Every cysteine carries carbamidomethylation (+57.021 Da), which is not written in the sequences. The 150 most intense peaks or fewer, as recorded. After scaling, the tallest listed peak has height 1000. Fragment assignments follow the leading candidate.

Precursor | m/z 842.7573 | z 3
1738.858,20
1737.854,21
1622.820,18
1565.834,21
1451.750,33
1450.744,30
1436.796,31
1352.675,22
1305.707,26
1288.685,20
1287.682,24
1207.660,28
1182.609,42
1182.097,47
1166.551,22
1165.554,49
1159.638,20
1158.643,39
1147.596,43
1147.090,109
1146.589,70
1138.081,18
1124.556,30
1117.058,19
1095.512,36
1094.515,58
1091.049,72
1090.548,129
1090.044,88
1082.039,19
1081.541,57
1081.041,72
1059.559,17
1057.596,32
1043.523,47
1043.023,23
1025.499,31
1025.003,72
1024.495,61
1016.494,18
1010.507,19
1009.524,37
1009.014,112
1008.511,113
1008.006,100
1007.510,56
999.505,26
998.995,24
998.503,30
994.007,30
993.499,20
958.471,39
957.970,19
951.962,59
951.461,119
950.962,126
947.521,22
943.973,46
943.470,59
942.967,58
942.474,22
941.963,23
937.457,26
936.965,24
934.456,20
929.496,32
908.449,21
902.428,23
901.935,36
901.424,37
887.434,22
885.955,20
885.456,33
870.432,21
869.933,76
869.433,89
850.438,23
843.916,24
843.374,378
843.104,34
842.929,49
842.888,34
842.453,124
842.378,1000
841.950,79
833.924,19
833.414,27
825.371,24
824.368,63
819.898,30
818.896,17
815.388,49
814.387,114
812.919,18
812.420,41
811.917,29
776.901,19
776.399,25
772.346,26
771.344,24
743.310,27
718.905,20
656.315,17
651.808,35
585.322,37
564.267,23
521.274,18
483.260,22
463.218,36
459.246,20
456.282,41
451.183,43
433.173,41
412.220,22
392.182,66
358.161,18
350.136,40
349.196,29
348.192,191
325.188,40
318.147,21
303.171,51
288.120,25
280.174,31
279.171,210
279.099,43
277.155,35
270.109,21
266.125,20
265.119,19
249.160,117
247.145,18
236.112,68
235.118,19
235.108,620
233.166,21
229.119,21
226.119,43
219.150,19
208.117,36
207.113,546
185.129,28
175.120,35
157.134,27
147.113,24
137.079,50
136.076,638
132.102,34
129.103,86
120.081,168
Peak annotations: y1 +I (132.102) | y2 +F (279.171) | y10 (1207.660) | y12 +TK (1436.796) | y12^2 (718.905) | y13 +E (1565.834) | y18^2 (1090.044) | y19^2 +L (1146.589) | y20^2 +A (1182.097) | b2 +YA (235.108) | b3 +L (348.192) | b19^2 (1124.556) | y18-H2O^2 (1081.041) | y19-NH3^2 (1138.081) | b15-H2O^2 (887.434) | a2 (207.113) | internal AL-CO (157.134) | internal AL (185.129) | internal VF-CO (219.150) | internal DL (229.119) | internal VF (247.145) | internal LY-CO (249.160) | internal TY (265.119) | internal DAT-H2O (270.109) | internal LY (277.155) | internal YD (279.099) | internal DAT (288.120) | internal YDA (350.136) | internal EDL (358.161) | internal LYD (392.182) | internal YDAT (451.183) | internal ALYD (463.218) | immonium F (120.081) | immonium Y (136.076) | immonium Y iso1 (137.079) | a2 iso1 (208.117) | b2 iso1 (236.112) | y2 iso1 (280.174) | b3 iso1 (349.196) | y18-H2O^2 iso1 (1081.541) | y18-H2O^2 iso2 (1082.039) | y18^2 iso1 (1090.548) | y18^2 iso2 (1091.049) | y19^2 iso1 (1147.090) | y19^2 iso2 (1147.596) | y20^2 iso1 (1182.609)
Matches:
#1 YALYDATYETKESKKEDLVFI (fairly high, 90%)
PTMs: none | Theoretical neutral mass: 2525.2577 Da | Backbone bonds with an ion: 8 of 20 | Observed mass: 2525.250 Da | Order not fixed by the main ion series: Y4-Y8, T10-K11, E12-V19

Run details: Derived from Homo sapiens. The sample: clinical group: histologically normal; time: fetal; material: liver; extract: basic reversed-phase peptide fractionation; method: basic reversed-phase fractionation, LTQ Orbitrap Elite; fraction: 11. Fragmentation = HCD.